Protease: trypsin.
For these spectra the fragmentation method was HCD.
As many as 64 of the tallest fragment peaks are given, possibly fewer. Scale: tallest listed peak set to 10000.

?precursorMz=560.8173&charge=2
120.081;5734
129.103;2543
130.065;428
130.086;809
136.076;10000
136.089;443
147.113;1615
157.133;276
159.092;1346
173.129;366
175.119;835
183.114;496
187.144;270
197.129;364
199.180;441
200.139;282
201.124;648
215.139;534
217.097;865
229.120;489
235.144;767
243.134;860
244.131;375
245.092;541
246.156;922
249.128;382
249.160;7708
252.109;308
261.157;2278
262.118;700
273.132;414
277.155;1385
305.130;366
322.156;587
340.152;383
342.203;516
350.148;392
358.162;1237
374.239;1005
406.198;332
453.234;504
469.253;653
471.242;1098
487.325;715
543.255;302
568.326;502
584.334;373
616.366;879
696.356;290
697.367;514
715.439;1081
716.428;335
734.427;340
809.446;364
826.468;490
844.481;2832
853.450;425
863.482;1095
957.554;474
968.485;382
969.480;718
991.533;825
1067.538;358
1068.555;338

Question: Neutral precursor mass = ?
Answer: First m/z − 1.00728, then × 2: 1119.620 Da.

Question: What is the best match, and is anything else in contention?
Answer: YIEVELINK [near certain]

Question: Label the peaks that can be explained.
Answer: 136.076 Imm-Y | 249.160 a2 | 844.481 y7 | 129.103 y1-H2O | 261.157 y2 | 147.113 y1 | 277.155 b2 | 358.162 internal EVE | 715.439 y6 | 374.239 y3 | 616.366 y5 | 243.134 internal IE | 130.086 y1-NH3 | 487.325 y4 | 201.124 internal EV-CO | 215.139 internal IE-CO | 342.203 internal IEV | 826.468 y7-H2O | 229.120 internal EV | 957.554 y8 | 340.152 internal EVE-H2O | 244.131 y2-NH3 | 406.198 b3
Likely interfering peptide: FNWYVDGVEVHNAK (3+), giving 262.118 b2 | 469.253 y4 | 697.367 y6 | 853.450 y8 | 968.485 y9